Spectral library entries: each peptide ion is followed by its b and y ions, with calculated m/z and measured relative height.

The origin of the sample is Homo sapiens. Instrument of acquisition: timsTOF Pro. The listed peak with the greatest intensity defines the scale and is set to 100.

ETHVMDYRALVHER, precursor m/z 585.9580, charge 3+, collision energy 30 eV
```
(327.190 28) "y_5++",
(362.709 26) "y_6++",
(368.156 21) "b_3+",
(441.220 15) "y_3+",
(467.225 17) "b_4+",
(540.289 17) "y_4+",
(598.265 16) "b_5+",
(653.373 22) "y_5+",
(713.292 16) "b_6+",
(724.410 100) "y_6+",
(876.356 19) "b_7+"
```

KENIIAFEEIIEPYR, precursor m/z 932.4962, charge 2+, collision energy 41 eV
```
(435.235 42) "y_3+",
(485.272 69) "b_4+",
(598.356 56) "b_5+",
(669.393 75) "b_6+",
(677.362 66) "y_5+",
(790.446 47) "y_6+",
(1048.531 66) "y_8+",
(1074.547 47) "b_9+",
(1195.599 98) "y_9+",
(1266.636 57) "y_10+",
(1379.721 100) "y_11+"
```

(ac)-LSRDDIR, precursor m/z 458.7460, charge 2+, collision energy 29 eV
```
(243.134 18) "b_2+",
(288.203 37) "y_2+",
(399.235 27) "b_3+",
(403.230 15) "y_3+",
(514.262 35) "b_4+",
(518.257 20) "y_4+",
(629.289 100) "b_5+",
(742.373 17) "b_6+",
(761.390 26) "y_6+"
```

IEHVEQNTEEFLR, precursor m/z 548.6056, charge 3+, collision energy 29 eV
```
(368.685 60) "b_6++",
(380.193 31) "b_3+",
(425.706 51) "b_7++",
(435.271 56) "y_3+",
(454.727 53) "y_7++",
(476.230 23) "b_8++",
(479.261 23) "b_4+",
(540.751 12) "b_9++",
(564.314 56) "y_4+",
(608.304 46) "b_5+",
(693.357 100) "y_5+",
(736.362 38) "b_6+",
(765.863 48) "y_12++",
(794.404 49) "y_6+",
(850.405 51) "b_7+",
(908.447 35) "y_7+",
(951.453 48) "b_8+"
```

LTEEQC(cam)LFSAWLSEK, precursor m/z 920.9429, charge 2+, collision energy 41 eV
```
(476.271 67) "y_4+",
(662.351 52) "y_5+",
(733.388 70) "y_6+",
(761.313 74) "b_6+",
(820.420 100) "y_7+",
(874.398 33) "b_7+",
(967.488 73) "y_8+",
(1080.572 57) "y_9+",
(1108.498 82) "b_9+",
(1240.603 25) "y_10+"
```

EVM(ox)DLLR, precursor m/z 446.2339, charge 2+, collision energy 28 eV
```
(229.118 58) "b_2+",
(288.203 95) "y_2+",
(376.154 54) "b_3+",
(401.287 84) "y_3+",
(516.314 100) "y_4+",
(604.265 45) "b_5+",
(663.349 39) "y_5+",
(762.418 27) "y_6+"
```

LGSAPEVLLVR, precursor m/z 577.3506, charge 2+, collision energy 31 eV
```
(258.145 53) "b_3+",
(387.271 49) "y_3+",
(500.355 48) "y_4+",
(599.424 45) "y_5+",
(728.466 45) "y_6+",
(825.519 100) "y_7+",
(896.556 50) "y_8+",
(983.588 40) "y_9+",
(1040.610 35) "y_10+"
```

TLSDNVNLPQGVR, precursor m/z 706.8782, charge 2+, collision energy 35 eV
```
(302.171 69) "b_3+",
(556.320 71) "y_5+",
(630.309 59) "b_6+",
(669.404 50) "y_6+",
(744.352 39) "b_7+",
(783.447 100) "y_7+",
(857.436 45) "b_8+",
(882.516 42) "y_8+",
(996.559 34) "y_9+",
(1111.585 25) "y_10+",
(1198.617 35) "y_11+"
```

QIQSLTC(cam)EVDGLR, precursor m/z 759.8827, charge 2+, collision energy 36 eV
```
(242.150 35) "b_2+",
(288.203 26) "y_2+",
(345.224 21) "y_3+",
(370.208 53) "b_3+",
(457.241 47) "b_4+",
(460.251 40) "y_4+",
(559.320 32) "y_5+",
(570.325 32) "b_5+",
(671.372 24) "b_6+",
(688.362 23) "y_6+",
(848.393 65) "y_7+",
(949.441 100) "y_8+",
(1062.525 30) "y_9+",
(1149.557 27) "y_10+",
(1231.562 41) "b_11+",
(1277.615 40) "y_11+",
(1344.646 21) "b_12+"
```

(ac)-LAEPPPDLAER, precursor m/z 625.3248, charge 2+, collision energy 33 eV
```
(356.182 98) "b_3+",
(375.199 91) "y_3+",
(603.310 100) "y_5+",
(700.362 59) "y_6+",
(875.451 27) "b_8+",
(894.468 56) "y_8+",
(1023.511 84) "y_9+"
```

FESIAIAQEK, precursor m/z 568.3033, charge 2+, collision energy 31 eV
```
(276.155 43) "y_2+",
(277.118 98) "b_2+",
(364.150 74) "b_3+",
(404.214 61) "y_3+",
(475.251 40) "y_4+",
(588.335 63) "y_5+",
(659.372 47) "y_6+",
(661.356 17) "b_6+",
(772.456 100) "y_7+",
(859.488 80) "y_8+",
(860.451 56) "b_8+",
(988.531 52) "y_9+"
```

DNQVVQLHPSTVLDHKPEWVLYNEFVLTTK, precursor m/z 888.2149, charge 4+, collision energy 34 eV
```
(230.077 60) "b_2+",
(349.208 100) "y_3+",
(358.136 47) "b_3+",
(457.204 44) "b_4+",
(556.273 44) "b_5+",
(557.793 93) "y_9++",
(561.361 46) "y_5+",
(684.331 31) "b_6+",
(708.429 51) "y_6+",
(837.472 15) "y_7+",
(934.004 70) "y_15++",
(951.515 35) "y_8+",
(1114.578 33) "y_9+",
(1116.589 55) "y_18++",
(1162.095 51) "b_20++",
(1218.637 54) "b_21++",
(1219.607 6) "b_11+",
(1227.662 25) "y_10+",
(1308.689 46) "y_22++",
(1377.219 44) "y_23++"
```

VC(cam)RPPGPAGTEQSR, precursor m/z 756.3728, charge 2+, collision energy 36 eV
```
(620.300 67) "y_5+",
(748.358 54) "y_7+",
(845.411 81) "y_8+",
(1096.538 100) "y_11+",
(1250.595 63) "b_12+"
```